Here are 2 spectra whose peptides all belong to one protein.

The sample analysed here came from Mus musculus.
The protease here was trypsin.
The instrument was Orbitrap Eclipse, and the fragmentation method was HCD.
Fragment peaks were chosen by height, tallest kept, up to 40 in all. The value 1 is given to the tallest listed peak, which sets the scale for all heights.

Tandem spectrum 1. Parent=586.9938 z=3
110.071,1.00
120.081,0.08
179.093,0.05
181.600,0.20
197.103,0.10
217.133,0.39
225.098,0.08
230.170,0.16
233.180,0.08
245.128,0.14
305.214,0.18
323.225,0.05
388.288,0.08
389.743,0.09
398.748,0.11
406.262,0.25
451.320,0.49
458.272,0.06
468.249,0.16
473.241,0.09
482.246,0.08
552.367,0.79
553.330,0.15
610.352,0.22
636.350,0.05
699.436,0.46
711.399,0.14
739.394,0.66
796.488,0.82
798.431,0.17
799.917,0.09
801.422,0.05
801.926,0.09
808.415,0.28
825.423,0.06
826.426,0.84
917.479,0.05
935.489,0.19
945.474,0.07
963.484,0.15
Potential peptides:
  [TMTpro]-TFGESHPFTK[TMTpro] (confident)
Interpreted peaks: 451.320 is y1 +K[TMTpro]; 552.367 is y2 +T; 699.436 is y3 +F; 796.488 is y4 +P; 398.748 is y4^2+; 406.262 is b1 +[TMTpro]-T; 553.330 is b2 +F; 610.352 is b3 +G; 739.394 is b4 +E; 826.426 is b5 +S; 963.484 is b6 +H; 482.246 is b6^2+; 389.743 is y4-H2O^2+; 458.272 is y5-H2O^2+; 808.415 is b5-H2O; 945.474 is b6-H2O; 473.241 is b6-H2O^2+; 711.399 is a4; 798.431 is a5; 935.489 is a6; 197.103 is int(SH-CO); 217.133 is int(PF-CO); 225.098 is int(SH); 245.128 is int(PF); 110.071 is immonium H; 120.081 is immonium F; 305.214 is intact tag

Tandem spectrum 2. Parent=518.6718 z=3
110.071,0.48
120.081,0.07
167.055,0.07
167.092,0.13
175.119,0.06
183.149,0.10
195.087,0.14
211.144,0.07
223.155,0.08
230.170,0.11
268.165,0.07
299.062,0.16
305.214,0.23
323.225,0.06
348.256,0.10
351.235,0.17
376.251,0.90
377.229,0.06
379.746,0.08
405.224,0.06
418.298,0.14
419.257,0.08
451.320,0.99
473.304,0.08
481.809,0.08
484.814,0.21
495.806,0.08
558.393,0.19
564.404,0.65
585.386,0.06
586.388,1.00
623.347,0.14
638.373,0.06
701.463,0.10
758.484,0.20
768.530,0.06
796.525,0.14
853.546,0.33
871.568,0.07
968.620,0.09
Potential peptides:
  [TMTpro]-APLPLGHIK[TMTpro] (confident)
Interpreted peaks: 451.320 is y1 +K[TMTpro]; 564.404 is y2 +I; 701.463 is y3 +H; 351.235 is y3^2+; 758.484 is y4 +G; 379.746 is y4^2+; 871.568 is y5 +L; 968.620 is y6 +P; 484.814 is y6^2+; 376.251 is b1 +[TMTpro]-A; 473.304 is b2 +P; 586.388 is b3 +L; 796.525 is b5 +PL; 853.546 is b6 +G; 495.806 is b7^2+ +H; 348.256 is a1; 558.393 is a3; 768.530 is a5; 167.092 is int(GH-CO); 183.149 is int(PL-CO); 195.087 is int(GH); 211.144 is int(PL); 268.165 is int(PLG); 405.224 is int(PLGH); 110.071 is immonium H; 305.214 is intact tag

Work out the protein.
Leukotriene A-4 hydrolase (Lta4h, P24527).

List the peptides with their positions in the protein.
TFGESHPFTK (356-365), APLPLGHIK (511-519).

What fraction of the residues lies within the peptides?
The peptides include 19 of the 611 residues of the protein (3%).